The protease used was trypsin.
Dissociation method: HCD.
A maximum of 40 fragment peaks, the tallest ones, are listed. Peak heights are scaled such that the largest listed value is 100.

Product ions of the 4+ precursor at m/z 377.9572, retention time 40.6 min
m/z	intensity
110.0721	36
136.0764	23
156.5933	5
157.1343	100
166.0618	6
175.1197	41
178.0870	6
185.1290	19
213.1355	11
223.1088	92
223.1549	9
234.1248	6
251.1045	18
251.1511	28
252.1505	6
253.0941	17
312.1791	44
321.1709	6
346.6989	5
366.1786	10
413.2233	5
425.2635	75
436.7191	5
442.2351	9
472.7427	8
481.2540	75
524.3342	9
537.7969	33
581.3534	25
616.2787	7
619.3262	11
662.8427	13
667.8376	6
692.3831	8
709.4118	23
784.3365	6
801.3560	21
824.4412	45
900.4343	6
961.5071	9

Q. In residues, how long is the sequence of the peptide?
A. 13 residues long.

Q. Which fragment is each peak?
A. 110.0721: H immonium | 136.0764: Y immonium | 156.5933: y_2++ | 157.1343: a_2+ | 175.1197: y_1+ | 185.1290: b_2+ | 213.1355: y_3++ | 223.1088: internal SY-CO | 223.1549: internal LH-CO | 251.1045: internal SY | 251.1511: internal LH | 253.0941: internal HN(+0.98) | 312.1791: y_2+ | 321.1709: y_8+++ | 346.6989: y_6-NH3++ | 366.1786: internal LHN(+0.98) | 413.2233: y_10+++ | 425.2635: y_3+ | 442.2351: y_11+++ | 472.7427: y_8-NH3++ | 481.2540: y_8++ | 524.3342: y_4+ | 537.7969: y_9++ | 581.3534: y_5+ | 619.3262: y_10++ | 662.8427: y_11++ | 692.3831: y_6-NH3+ | 709.4118: y_6+ | 824.4412: y_7+ | 961.5071: y_8+

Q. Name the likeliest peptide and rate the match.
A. ALSYLHN(+0.98)QGVIHR
P(correct): 95%

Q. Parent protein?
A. Serine/threonine-protein kinase PAK 5 (PAK5, Q9P286), residues 555 to 567.

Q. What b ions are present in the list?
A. b2.